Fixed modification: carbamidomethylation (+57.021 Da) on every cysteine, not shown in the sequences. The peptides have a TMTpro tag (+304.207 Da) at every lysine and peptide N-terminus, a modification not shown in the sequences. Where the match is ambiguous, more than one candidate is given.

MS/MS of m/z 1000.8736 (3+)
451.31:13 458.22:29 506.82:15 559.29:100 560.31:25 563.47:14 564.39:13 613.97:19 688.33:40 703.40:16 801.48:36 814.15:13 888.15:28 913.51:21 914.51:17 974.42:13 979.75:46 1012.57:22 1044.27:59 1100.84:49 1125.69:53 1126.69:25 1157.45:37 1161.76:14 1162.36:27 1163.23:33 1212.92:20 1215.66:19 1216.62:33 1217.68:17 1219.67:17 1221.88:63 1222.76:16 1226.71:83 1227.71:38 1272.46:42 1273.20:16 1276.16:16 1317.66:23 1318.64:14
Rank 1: GEPDPIVLTPGTYGLSNALLETPWR 0.90
Calculated monoisotopic mass: 2999.5929 Da | Cleavages seen: 10 of 24 | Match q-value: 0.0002 | Observed mass: 2999.599 Da | Residues whose order the peaks leave open: G1-D4, P5-I6, P10-A18, P23-R25
Peak labels: 458.22 [y3], 506.82 [b7 2+], 559.29 [y4], 563.47 [b8 2+], 613.97 [b9 2+], 688.33 [y5], 703.40 [b4], 801.48 [y6], 814.15 [b13-H2O 2+], 888.15 [y16 2+], 913.51 [b6], 914.51 [y7], 1012.57 [b7], 1044.27 [b18 2+], 1100.84 [b19 2+], 1125.69 [b8], 1126.69 [b8 M+1], 1157.45 [b20 2+], 1212.92 [b21-H2O 2+], 1221.88 [b21 2+], 1226.71 [b9], 1227.71 [b9 M+1], 1272.46 [b22 2+]

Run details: Taxonomy: Homo sapiens. Conditions of this sample: material: retina (macular punch inferior to fovea); mixed in multiplex: post-mortem interval 12 h and 18 h, 7 donors; fraction: high pH fraction 27% acetonitrile. Protein digestion was performed with trypsin. Spectra were recorded on Orbitrap Eclipse using CID fragmentation. Fragment masses are of low resolution, good to about 0.5 m/z.